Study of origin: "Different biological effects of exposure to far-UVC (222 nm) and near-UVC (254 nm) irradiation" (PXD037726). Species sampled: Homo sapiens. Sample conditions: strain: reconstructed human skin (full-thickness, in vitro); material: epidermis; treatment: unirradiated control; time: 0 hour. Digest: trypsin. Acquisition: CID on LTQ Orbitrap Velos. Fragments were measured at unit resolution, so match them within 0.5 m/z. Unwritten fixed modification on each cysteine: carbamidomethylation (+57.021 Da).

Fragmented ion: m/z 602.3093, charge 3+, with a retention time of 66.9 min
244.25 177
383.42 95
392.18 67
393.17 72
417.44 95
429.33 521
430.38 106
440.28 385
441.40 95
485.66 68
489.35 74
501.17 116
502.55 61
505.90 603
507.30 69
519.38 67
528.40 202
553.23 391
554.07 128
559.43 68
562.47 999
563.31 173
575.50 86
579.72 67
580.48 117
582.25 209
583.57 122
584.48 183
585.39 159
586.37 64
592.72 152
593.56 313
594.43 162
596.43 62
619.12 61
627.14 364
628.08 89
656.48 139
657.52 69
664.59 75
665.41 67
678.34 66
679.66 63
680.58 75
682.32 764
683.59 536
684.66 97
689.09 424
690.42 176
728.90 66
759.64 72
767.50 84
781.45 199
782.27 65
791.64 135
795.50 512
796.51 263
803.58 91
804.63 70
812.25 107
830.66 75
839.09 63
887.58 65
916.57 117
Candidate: (pyro)-QEAQLELPEQQVGQPK
Match confidence: near certain, 99%
Modifications: cyclisation to pyroglutamate on the N-terminus | Molecular formula: C78H125N21O28 | Theoretical neutral mass: 1803.9003 Da | Intensity explained: 62% | Cleavages seen: 8 of 15 | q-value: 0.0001 | Species: Homo sapiens | Neutral mass: 1803.906 Da | Residues whose order the peaks leave open: Q1-Q4, P8-Q10, G13-Q14, P15-K16
Fragment matches: 244.25 y2, 429.33 y4, 430.38 y4 13C, 440.28 b4, 441.40 b4 13C, 505.90 y9^2, 528.40 y5, 553.23 b5, 554.07 b5 13C, 562.47 y10^2, 575.50 b10^2, 627.14 y11^2, 656.48 y6, 657.52 y6 13C, 682.32 b6, 683.59 y12^2, 689.09 b12^2, 767.50 y7-NH3 or a7, 781.45 b14^2, 795.50 b7, 796.51 b7 13C